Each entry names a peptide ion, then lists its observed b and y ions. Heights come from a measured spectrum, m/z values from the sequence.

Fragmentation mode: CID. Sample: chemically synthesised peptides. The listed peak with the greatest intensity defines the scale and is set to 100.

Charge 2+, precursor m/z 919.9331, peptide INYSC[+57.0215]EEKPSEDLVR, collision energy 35
387.271 9 y3
391.198 1 b3
502.298 6 y4
601.307 1 y10(2+)
631.341 2 y5
669.288 2 b11(2+)
681.322 5 y11(2+)
718.373 4 y6
724.838 11 y12(2+)
767.303 4 b6
783.343 3 b13(2+)
806.370 27 y13(2+)
815.426 100 y7
863.391 16 y14(2+)
896.345 9 b7
943.521 28 y8
1024.440 8 b8
1072.563 17 y9
1121.493 2 b9
1201.606 13 y10
1337.568 4 b11
1361.637 9 y11
1448.669 7 y12
1452.595 14 b12
1611.732 3 y13
1664.747 4 b14

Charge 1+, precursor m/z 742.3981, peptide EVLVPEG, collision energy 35
229.118 3 b2
302.135 100 y3
342.202 14 b3
401.203 5 y4
441.271 43 b4
514.287 3 y5
538.324 2 b5
667.366 3 b6

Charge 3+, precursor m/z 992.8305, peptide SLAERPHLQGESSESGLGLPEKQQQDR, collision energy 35
401.203 2 b4
401.712 2 y6(2+)
418.204 2 y3
514.760 15 y8(2+)
516.783 3 b9(2+)
545.294 2 b10(2+)
546.263 5 y4
557.304 8 b5
571.302 3 y9(2+)
599.812 3 y10(2+)
609.815 5 b11(2+)
653.331 4 b12(2+)
654.357 1 b6
656.354 6 y11(2+)
674.322 8 y5
684.865 4 y12(2+)
696.847 2 b13(2+)
728.381 8 y13(2+)
761.368 7 b14(2+)
791.416 8 b7
792.902 5 y14(2+)
802.417 14 y6
804.884 6 b15(2+)
833.395 19 b16(2+)
836.418 4 y15(2+)
879.935 9 y16(2+)
889.937 22 b17(2+)
904.500 14 b8
918.448 65 b18(2+)
931.459 5 y7
944.456 2 y17(2+)
972.966 6 y18(2+)
974.990 46 b19(2+)
1028.512 100 y8
1032.558 10 b9
1088.037 6 b21(2+)
1089.580 6 b10
1093.538 3 y20(2+)
1141.596 7 y9
1152.085 4 b22(2+)
1162.067 1 y21(2+)
1198.617 24 y10
1210.594 9 y22(2+)
1216.114 3 b23(2+)
1218.623 9 b11
1280.144 2 b24(2+)
1288.644 3 y23(2+)
1305.655 2 b12
1311.702 2 y11
1368.723 5 y12
1388.684 2 y25(2+)
1392.687 4 b13
1401.686 19 b26(2+)
1455.755 3 y13
1521.729 4 b14
1778.867 2 b17
1948.972 4 b19

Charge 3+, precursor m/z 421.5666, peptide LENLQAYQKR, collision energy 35
216.140 1 y3(2+)
243.134 15 b2
333.190 1 y5(2+)
357.177 1 b3
397.219 4 y6(2+)
453.761 7 y7(2+)
510.783 100 y8(2+)
575.304 29 y9(2+)

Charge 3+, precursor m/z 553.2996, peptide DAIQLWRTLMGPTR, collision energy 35
187.071 2 b2
281.144 5 y5(2+)
300.155 6 b3
373.219 16 y3
428.214 2 b4
430.241 49 y4
442.243 9 b7(2+)
466.261 8 y8(2+)
492.767 20 b8(2+)
541.298 18 b5
559.300 10 y9(2+)
561.281 100 y5
614.829 63 b10(2+)
615.842 13 y10(2+)
643.340 29 b11(2+)
674.365 3 y6
679.872 23 y11(2+)
727.377 5 b6
736.414 7 y12(2+)
771.932 1 y13(2+)
775.413 4 y7
883.478 1 b7
984.526 12 b8
1097.610 9 b9

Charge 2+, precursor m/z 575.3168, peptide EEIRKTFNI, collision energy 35
246.145 11 y2
259.092 8 b2
372.177 5 b3
389.732 12 y6(2+)
393.213 5 y3
446.274 71 y7(2+)
452.748 5 b7(2+)
494.261 2 y4
509.769 100 b8(2+)
510.795 30 y8(2+)
528.278 9 b4
622.356 8 y5
656.373 14 b5
757.420 9 b6
778.457 9 y6
891.541 8 y7
904.489 20 b7

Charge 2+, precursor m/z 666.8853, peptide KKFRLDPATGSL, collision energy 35
377.203 3 y4
404.266 1 b3
478.787 2 b8(2+)
529.311 16 b9(2+)
545.293 78 y6
557.822 14 b10(2+)
560.367 2 b4
601.338 38 b11(2+)
602.838 18 y11(2+)
660.320 3 y7
673.451 2 b5
788.478 100 b6
885.531 1 b7
929.505 2 y9
956.568 10 b8
1076.573 8 y10
1114.637 1 b10
1204.668 3 y11

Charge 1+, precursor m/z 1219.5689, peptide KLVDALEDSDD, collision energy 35
456.282 19 b4
527.319 6 b5
580.173 2 y5
640.403 27 b6
693.257 5 y6
764.294 8 y7
769.445 35 b7
879.321 4 y8
884.472 84 b8
971.504 26 b9
978.390 5 y9
1086.531 100 b10
1091.474 5 y10

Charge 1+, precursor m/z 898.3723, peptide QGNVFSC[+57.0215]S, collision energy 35
300.130 3 b3
353.113 7 y3
399.199 13 b4
500.181 24 y4
546.267 17 b5
599.249 17 y5
633.299 20 b6
713.292 9 y6
770.314 8 y7
793.330 100 b7

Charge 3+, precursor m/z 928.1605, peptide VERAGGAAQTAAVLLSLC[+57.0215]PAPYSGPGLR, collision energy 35
423.727 2 y8(2+)
442.277 3 y4
456.257 2 b4
499.299 5 y5
507.772 6 y10(2+)
542.281 3 b12(2+)
586.331 9 y6
587.787 11 y11(2+)
591.815 4 b13(2+)
641.337 2 b7
644.329 1 y12(2+)
648.357 7 b14(2+)
687.845 2 y13(2+)
704.899 9 b15(2+)
712.374 2 b8
748.415 8 b16(2+)
749.394 4 y7
804.957 14 b17(2+)
840.432 6 b9
846.447 35 y8
850.464 3 y16(2+)
884.972 58 b18(2+)
885.982 27 y17(2+)
917.484 6 y9
941.480 1 b10
969.017 18 b20(2+)
1012.517 2 b11
1014.537 100 y10
1017.544 2 b21(2+)
1083.554 2 b12
1099.075 10 b22(2+)
1135.602 1 y23(2+)
1142.591 7 b23(2+)
1171.102 3 b24(2+)
1174.567 58 y11
1182.623 3 b13
1199.631 1 y25(2+)
1287.651 6 y12
1295.707 4 b14
1304.681 8 b27(2+)
1374.683 7 y13
1408.791 3 b15
1487.767 1 y14
1495.823 1 b16
1608.907 3 b17
1768.937 2 b18
1770.957 1 y17